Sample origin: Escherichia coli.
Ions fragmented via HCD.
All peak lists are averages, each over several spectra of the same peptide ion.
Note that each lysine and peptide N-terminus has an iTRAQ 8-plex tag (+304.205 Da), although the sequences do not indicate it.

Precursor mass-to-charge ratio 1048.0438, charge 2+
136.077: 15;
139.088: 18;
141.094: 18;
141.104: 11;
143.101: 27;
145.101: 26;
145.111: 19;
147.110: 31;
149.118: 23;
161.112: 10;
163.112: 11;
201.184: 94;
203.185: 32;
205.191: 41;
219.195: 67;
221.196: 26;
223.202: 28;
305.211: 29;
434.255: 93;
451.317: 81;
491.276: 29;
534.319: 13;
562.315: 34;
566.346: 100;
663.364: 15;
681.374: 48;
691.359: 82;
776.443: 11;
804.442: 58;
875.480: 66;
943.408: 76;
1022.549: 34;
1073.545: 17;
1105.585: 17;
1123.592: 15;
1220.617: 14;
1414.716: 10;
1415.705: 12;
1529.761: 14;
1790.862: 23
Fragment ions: 451.317: y(1) | 566.346: y(2) | 681.374: y(3) | 1073.545: y(6) | 1220.617: y(7) | 434.255: b(1) | 491.276: b(2) | 562.315: b(3) | 691.359: b(4) | 804.442: b(5) | 875.480: b(6) | 1022.549: b(7) | 1123.592: b(8) | 1414.716: b(10) | 663.364: y(3)-H2O | 1105.585: b(8)-H2O | 534.319: a(3) | 776.443: a(5) | 136.077: Imm-Y | 305.211: intact tag | 1415.705: b(10) M+1
Candidate peptides:
1) EGAELAFTYQN(deam)DK | 99%
PTMs: deamidation on N11 | Theoretical neutral mass: 2094.0731 Da | Share of listed intensity explained: 57% | Bonds covered: 11 of 12